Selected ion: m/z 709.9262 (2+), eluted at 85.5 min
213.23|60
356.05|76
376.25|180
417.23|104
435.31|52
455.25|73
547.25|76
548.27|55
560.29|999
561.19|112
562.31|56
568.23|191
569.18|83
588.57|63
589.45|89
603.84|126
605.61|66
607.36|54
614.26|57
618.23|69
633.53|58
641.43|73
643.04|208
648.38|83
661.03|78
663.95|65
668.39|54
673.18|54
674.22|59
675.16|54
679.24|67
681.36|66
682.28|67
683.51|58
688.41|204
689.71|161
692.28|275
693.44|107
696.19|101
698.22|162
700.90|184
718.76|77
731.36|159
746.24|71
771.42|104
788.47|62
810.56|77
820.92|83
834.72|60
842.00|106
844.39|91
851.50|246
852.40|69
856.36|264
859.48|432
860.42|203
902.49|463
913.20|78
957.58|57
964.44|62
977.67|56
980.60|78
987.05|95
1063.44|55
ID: IVILEYQPSK(tmt) (confident, 99%)
Share of listed intensity explained: 44%
Backbone bonds with an ion: 7 of 9
Taxon: Homo sapiens
Residues the ladder does not order: I1-V2, P8-S9
Ions assigned: b2+ 213.23, y1+ 376.25, y5-H2O++ 417.23, y7++ 547.25, y3+ 560.29, y3+ isotope 561.19, b5+ 568.23, b5+ isotope 569.18, y8++ 603.84, y4+ 688.41, prec-H2O++ 700.90, b6+ 731.36, y5+ 851.50, y5+ isotope 852.40, b7+ 859.48, b7+ isotope 860.42, y6+ 980.60

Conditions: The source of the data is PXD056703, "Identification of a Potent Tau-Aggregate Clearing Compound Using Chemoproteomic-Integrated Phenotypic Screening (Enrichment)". In terms of species, the sample is from Homo sapiens. Experimental condition: strain: SH-SY5Y; material: cell lysate; extract: streptavidin enrichment of probe-labelled proteins. Digestion of the proteins employed trypsin. Instrument = Orbitrap Fusion Lumos; fragmentation = CID. MS2 resolution: low (0.5 m/z tolerance).